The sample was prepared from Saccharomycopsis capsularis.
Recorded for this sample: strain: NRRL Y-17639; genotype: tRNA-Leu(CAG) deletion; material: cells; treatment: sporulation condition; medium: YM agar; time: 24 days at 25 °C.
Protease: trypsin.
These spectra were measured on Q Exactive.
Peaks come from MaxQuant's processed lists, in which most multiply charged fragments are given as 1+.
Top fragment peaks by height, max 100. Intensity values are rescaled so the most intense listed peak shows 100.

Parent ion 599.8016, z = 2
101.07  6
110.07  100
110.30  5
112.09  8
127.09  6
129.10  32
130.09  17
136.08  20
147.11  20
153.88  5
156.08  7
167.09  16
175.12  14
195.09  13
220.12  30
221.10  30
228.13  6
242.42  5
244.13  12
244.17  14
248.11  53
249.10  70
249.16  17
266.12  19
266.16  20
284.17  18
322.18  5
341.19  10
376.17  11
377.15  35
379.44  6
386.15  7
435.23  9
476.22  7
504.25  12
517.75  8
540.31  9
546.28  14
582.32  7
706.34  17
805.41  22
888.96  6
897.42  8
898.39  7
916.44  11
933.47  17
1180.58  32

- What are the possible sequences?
  QHQVTTYGHK
ID confidence: very high
Other possibilities: none in contention

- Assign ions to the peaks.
  147.11 [y1] | 284.17 [y2] | 341.19 [y3] | 504.25 [y4] | 706.34 [y6] | 805.41 [y7] | 933.47 [y8] | 266.12 [b2] | 129.10 [y1-H2O] | 130.09 [y1-NH3] | 266.16 [y2-H2O] | 916.44 [y8-NH3] | 248.11 [b2-H2O] | 249.10 [b2-NH3] | 376.17 [b3-H2O] | 377.15 [b3-NH3] | 476.22 [b4-NH3] | 897.42 [b8-H2O] | 898.39 [b8-NH3] | 517.75 [b9-H2O^2+] | 101.07 [a1] | 167.09 [int(GH-CO)] | 195.09 [int(GH)] | 228.13 [int(QV)] | 110.07 [imm H] | 136.08 [imm Y]